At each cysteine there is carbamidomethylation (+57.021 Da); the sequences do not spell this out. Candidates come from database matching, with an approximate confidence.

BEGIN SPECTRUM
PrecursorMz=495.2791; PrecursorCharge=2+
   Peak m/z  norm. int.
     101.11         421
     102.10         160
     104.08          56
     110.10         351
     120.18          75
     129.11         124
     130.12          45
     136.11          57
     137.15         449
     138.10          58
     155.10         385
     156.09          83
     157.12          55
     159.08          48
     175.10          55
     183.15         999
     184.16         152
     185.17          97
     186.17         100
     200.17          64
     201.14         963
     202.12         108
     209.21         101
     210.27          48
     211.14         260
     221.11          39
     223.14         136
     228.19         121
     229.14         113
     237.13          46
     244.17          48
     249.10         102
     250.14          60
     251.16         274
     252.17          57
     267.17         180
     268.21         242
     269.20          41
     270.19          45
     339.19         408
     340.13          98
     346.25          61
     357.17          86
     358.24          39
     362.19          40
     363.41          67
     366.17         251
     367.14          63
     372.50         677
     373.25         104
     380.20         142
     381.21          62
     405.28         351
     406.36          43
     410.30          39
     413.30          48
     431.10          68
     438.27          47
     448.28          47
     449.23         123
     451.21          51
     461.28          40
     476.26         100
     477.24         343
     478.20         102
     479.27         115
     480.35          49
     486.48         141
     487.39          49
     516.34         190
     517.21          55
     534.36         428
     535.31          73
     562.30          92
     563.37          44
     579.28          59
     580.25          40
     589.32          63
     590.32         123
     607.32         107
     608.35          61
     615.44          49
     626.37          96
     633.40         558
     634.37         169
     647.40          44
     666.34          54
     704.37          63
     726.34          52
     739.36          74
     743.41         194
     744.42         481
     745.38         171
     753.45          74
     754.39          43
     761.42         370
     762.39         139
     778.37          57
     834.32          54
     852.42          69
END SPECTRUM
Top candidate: EVQVEHIK[Label:13C(6)15N(2)], probability 0.99
Modified residues: a heavy SILAC label on K8; Cleavages seen: 6 of 7; From protein: Carboxymethylenebutenolidase homolog (CMBL, Q96DG6); Protein's organism: Homo sapiens; Measured neutral mass: 988.544 Da; Order taken from the database: E1-V2
Peak labels:
110.10,imm H
137.15,y1-18
155.10,y1
201.14,a2
211.14,b2-18
229.14,b2
251.16,y2-17
268.21,y2
339.19,b3-18
357.17,b3
405.28,y3
406.36,y3 M+1
438.27,b4-18
486.48,prec-18(2+)
516.34,y4-18
534.36,y4
535.31,y4 M+1
615.44,y5-18
633.40,y5
634.37,y5 M+1
704.37,b6-18
743.41,y6-18
761.42,y6
762.39,y6 M+1

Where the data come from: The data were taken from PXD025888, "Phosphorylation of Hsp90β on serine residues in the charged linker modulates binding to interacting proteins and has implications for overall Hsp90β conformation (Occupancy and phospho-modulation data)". The sample originates from Homo sapiens. The experiment used Orbitrap Fusion as its mass spectrometer. Fragments were measured at unit resolution, so match them within 0.5 m/z.